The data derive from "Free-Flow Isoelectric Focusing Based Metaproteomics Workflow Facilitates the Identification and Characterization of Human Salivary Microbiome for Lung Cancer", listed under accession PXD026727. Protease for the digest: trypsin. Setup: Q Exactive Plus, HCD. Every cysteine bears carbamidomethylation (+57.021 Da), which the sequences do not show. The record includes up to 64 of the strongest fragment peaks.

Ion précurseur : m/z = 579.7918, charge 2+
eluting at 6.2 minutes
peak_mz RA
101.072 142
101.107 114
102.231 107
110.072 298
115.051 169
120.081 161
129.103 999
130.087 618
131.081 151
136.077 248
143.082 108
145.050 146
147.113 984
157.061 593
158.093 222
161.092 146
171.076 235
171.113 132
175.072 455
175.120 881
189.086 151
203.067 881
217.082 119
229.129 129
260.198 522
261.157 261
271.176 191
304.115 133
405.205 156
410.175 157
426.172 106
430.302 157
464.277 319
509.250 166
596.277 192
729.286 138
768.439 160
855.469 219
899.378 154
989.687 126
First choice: SDTSSNHAVLK
Posterior probability: 99%
Runners-up: none
Chemical formula: C47H79N15O19 | Calculated monoisotopic mass: 1157.5677 Da | Explained intensity: 59% | Bond coverage: 6 of 10
Explained peaks: 147.113 y1; 260.198 y2; 430.302 y4; 768.439 y7; 855.469 y8; 203.067 b2; 304.115 b3; 729.286 b7; 129.103 y1-H2O; 130.087 y1-NH3; 175.072 a2; 161.092 internal TS-CO; 171.076 internal TS-H2O; 171.113 internal AV; 189.086 internal TS; 217.082 internal DT; 410.175 internal SNHA; 426.172 internal SSNH; 101.107 immonium K; 110.072 immonium H